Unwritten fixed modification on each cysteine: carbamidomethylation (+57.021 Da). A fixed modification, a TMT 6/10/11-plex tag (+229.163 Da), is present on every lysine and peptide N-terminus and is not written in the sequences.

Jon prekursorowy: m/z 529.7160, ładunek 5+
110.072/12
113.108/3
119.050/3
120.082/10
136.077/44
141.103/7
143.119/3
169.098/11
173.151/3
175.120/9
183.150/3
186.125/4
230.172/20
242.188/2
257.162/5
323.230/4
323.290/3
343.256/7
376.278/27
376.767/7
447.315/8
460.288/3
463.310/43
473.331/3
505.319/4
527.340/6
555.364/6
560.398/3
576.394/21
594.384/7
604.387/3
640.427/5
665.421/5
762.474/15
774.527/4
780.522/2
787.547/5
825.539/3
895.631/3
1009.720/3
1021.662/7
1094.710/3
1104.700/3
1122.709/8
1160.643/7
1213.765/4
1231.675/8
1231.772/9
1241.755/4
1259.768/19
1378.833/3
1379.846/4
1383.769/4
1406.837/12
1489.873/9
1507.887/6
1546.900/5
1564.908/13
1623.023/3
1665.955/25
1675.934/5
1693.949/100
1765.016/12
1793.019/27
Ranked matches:
- SIKPHTHFTGEVYILSK | 99%
Modifications: only the fixed ones; Formula: C115[13C]12H201N26[15N]3O31; Calculated mass: 2643.5357 Da; Error: +3.0 ppm; Matched intensity: 72%; Source protein: Elongation factor Tu (tuf1, Q0K5Z9); Protein positions: 300-316; Measured neutral mass: 2643.544 Da; Residues whose order the peaks leave open: S1-K3, P4-H5, Y13-I14
Fragment annotation:
1693.949	b_11
136.077	immonium Y
463.310	y_2
376.278	y_1
1793.019	b_12
1665.955	a_11
576.394	y_3
230.172	cleaved tag
1259.768	b_7
1564.908	b_10
1765.016	a_12
110.072	immonium H
1406.837	b_8
120.082	immonium F
1231.772	a_7
1489.873	b_9-H2O
1122.709	b_6
1021.662	b_5
1507.887	b_9
787.547	b_3
1675.934	b_11-H2O
1546.900	b_10-H2O
1241.755	b_7-H2O
1379.846	a_8+i
1378.833	a_8
1104.700	b_6-H2O
1094.710	a_6

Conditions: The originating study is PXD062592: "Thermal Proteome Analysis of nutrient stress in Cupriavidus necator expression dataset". Organism of origin: Cupriavidus necator H16. Conditions of this sample: strain: H16; material: cells. Proteins were proteolysed with trypsin. The instrument in this experiment was Q Exactive. Peaks come from MaxQuant's processed lists, in which most multiply charged fragments are given as 1+.